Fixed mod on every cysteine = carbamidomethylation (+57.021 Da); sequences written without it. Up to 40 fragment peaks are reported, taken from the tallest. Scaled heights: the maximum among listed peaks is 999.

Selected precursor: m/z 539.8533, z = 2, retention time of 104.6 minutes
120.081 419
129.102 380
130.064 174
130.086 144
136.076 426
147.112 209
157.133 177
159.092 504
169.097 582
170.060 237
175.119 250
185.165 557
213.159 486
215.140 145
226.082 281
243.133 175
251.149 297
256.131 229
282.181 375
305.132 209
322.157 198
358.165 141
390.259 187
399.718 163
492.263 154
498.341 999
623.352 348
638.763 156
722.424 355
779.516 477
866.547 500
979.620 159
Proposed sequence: VLSPAIPILR (confident, 99%)
Modified residues: none | Chemical formula: C51H91N13O12 | Calculated monoisotopic mass: 1077.6910 Da | Precursor mass error: +1.0 ppm | Bond coverage: 4 of 9 | Residues whose order the peaks leave open: V1-L2, P4-I6, P7-L9
Fragment ions:
175.119,y1
185.165,a2
213.159,b2
256.131,int. SPA
282.181,b3-H2O
390.259,y7++
498.341,y4
779.516,y7
866.547,y8

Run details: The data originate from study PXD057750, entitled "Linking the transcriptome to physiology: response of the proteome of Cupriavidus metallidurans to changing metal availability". The specimen is from Cupriavidus metallidurans CH34. Sample conditions: medium: Tris-buffered mineral salt medium with sodium gluconate. Protease for the digest: trypsin. Spectra were acquired by HCD fragmentation; the instrument was Orbitrap Exploris 480.